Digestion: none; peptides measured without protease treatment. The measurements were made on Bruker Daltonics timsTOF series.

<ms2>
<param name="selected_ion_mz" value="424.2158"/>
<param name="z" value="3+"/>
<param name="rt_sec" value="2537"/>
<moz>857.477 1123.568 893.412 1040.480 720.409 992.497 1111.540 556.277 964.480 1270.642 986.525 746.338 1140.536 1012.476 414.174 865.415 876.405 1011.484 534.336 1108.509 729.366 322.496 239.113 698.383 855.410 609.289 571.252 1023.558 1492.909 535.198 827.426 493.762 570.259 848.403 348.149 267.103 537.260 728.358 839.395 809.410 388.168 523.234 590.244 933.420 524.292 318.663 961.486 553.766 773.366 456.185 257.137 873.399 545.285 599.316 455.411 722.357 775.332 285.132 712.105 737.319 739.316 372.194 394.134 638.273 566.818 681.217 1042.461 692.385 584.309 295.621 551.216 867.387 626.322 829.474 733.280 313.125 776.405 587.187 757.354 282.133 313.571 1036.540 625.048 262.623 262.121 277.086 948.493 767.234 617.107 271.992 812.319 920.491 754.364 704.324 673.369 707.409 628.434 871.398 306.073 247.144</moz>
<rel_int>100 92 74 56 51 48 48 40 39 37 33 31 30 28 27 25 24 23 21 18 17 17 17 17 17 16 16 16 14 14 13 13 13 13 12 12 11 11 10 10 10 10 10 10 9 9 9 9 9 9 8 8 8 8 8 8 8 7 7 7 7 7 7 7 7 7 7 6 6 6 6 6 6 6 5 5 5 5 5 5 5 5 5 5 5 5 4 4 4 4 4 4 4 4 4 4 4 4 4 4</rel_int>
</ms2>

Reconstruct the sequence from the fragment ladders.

The precursor m/z of 424.2158 at charge 3+ translates to a neutral mass of 1269.626 Da.

y fragments, read from the C-terminus, starting with one water and one proton (19.018):
y 534.336: +515.318 = a gap of unknown composition
y 720.409: +186.073 = W
y 857.477: +137.068 = H
y 986.525: +129.048 = E
y 1123.568: +137.043 = H
Delta mass, final y ion to intact peptide (MH+): 147.06 = F

b ladder (N-terminus first), start = proton (1.007):
b2 285.132: +284.125 = a gap (could be F + H, in either order)
b3 414.174: +129.042 = E
b5 737.319: +323.145 = a gap (could be H + W, in either order)
b6 893.412: +156.093 = R
b7 1040.480: +147.068 = F
Delta (MH+ - H2O - last b): 212.14 = a gap (could be L/I + V, in either order)

From these steps alone: FHEHWRF[212.14].

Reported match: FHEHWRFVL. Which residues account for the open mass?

212.14 Da is VL, whose residues add up to 212.152.
The whole peptide comes to 1269.641 Da, against 1269.626 measured.

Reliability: high
Peaks accounted for: 257.14 a2 | 285.13 b2 | 414.17 b3 | 493.76 y7++ | 534.34 y4 | 553.77 y8-NH3++ | 590.24 HEHW internal | 609.29 EHWR internal | 720.41 y5 | 737.32 b5 | 857.48 y6 | 865.42 a6 | 893.41 b6 | 986.53 y7 | 1012.48 a7 | 1040.48 b7 | 1123.57 y8 | 1270.64 precursor